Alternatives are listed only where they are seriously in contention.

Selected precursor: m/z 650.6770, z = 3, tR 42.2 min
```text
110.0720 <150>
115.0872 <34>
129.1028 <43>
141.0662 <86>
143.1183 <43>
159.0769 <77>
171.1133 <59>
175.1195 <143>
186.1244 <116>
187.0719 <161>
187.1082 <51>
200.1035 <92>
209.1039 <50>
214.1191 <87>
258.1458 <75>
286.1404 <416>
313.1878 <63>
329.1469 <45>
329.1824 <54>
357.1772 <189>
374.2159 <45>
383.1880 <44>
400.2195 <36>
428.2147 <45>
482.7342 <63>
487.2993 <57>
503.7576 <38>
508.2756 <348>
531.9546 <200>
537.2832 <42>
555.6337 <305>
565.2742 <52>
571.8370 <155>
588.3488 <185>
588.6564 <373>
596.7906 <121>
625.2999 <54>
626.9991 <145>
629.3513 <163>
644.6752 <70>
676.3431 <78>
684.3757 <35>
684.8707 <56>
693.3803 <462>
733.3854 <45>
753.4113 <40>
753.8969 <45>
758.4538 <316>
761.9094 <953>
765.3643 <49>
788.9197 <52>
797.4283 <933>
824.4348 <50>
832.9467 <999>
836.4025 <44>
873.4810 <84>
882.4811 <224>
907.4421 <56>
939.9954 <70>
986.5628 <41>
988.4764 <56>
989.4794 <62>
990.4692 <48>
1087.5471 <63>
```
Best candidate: ADVAAHQDRIDGITIQAR
Conf.: very strong, 99%
Cleavages seen: 16 of 17
Source protein: Spectrin alpha chain, non-erythrocytic 1 (SPTAN1, Q13813)
Residues: 725-742
Species: Homo sapiens
Assigned peaks: {"110.07": "immonium H", "143.12": "internal VA-CO", "159.08": "a(2)+", "171.11": "internal VA", "175.12": "y(1)+", "187.07": "b(2)+", "200.10": "internal QA", "209.10": "internal AH", "258.15": "a(3)+", "286.14": "b(3)+", "313.19": "internal IQA", "329.18": "a(4)+", "357.18": "b(4)+", "374.22": "y(3)+", "400.22": "a(5)+", "428.21": "b(5)+", "482.73": "b(9)++", "487.30": "y(4)+", "537.28": "a(6)+", "555.63": "y(15)+++", "565.27": "b(6)+", "571.84": "y(10)++", "588.35": "y(5)+", "588.66": "y(16)+++", "596.79": "b(11)++", "625.30": "b(12)++", "627.00": "y(17)+++", "629.35": "y(11)++", "644.68": "precursor-H2O+++", "684.38": "y(12)-H2O++", "684.87": "y(12)-NH3++", "693.38": "y(12)++", "758.45": "y(7)+", "761.91": "y(13)++", "797.43": "y(14)++", "824.43": "y(15)-NH3++", "832.95": "y(15)++", "873.48": "y(8)+", "882.48": "y(16)++", "940.00": "y(17)++", "986.56": "y(9)+"}

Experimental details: Taxon: Homo sapiens. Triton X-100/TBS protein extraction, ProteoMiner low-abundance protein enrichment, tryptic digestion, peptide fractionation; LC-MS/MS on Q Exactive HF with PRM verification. Experimental condition: material: kidney tissue; method: LC-MS/MS, Q Exactive HF. Fragmentation was carried out by HCD.